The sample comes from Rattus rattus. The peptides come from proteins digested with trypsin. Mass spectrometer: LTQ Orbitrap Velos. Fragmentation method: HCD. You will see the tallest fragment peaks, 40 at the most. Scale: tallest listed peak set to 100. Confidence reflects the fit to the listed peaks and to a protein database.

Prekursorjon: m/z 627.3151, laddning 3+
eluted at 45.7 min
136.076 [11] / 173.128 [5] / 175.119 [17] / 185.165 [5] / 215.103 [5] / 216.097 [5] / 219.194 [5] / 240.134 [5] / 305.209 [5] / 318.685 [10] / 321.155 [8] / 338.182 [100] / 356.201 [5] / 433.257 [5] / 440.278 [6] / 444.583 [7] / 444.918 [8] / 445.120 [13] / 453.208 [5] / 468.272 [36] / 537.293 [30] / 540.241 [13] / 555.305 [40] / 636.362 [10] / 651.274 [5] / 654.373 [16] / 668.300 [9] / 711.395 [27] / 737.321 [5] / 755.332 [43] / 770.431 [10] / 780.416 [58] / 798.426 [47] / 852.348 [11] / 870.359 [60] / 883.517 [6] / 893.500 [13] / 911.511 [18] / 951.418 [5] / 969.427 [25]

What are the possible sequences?
[+304.2054]-YSVGSLVDSQSDYR, 99%

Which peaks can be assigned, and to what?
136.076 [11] [immonium Y] / 173.128 [5] [unknown] / 175.119 [17] [y(1)] / 185.165 [5] [unknown] / 215.103 [5] [int. VD] / 216.097 [5] [int. SQ] / 219.194 [5] [unknown] / 240.134 [5] [unknown] / 305.209 [5] [whole tag] / 318.685 [10] [unknown] / 321.155 [8] [y(2)-NH3] / 338.182 [100] [y(2)] / 356.201 [5] [unknown] / 433.257 [5] [unknown] / 440.278 [6] [a(1)] / 444.583 [7] [unknown] / 444.918 [8] [unknown] / 445.120 [13] [unknown] / 453.208 [5] [y(3)] / 468.272 [36] [b(1)] / 537.293 [30] [b(2)-H2O] / 540.241 [13] [y(4)] / 555.305 [40] [b(2)] / 636.362 [10] [b(3)-H2O] / 651.274 [5] [y(5)-NH3] / 654.373 [16] [b(3)] / 668.300 [9] [y(5)] / 711.395 [27] [b(4)] / 737.321 [5] [y(6)-H2O] / 755.332 [43] [y(6)] / 770.431 [10] [a(5)] / 780.416 [58] [b(5)-H2O] / 798.426 [47] [b(5)] / 852.348 [11] [y(7)-H2O] / 870.359 [60] [y(7)] / 883.517 [6] [a(6)] / 893.500 [13] [b(6)-H2O] / 911.511 [18] [b(6)] / 951.418 [5] [y(8)-H2O] / 969.427 [25] [y(8)]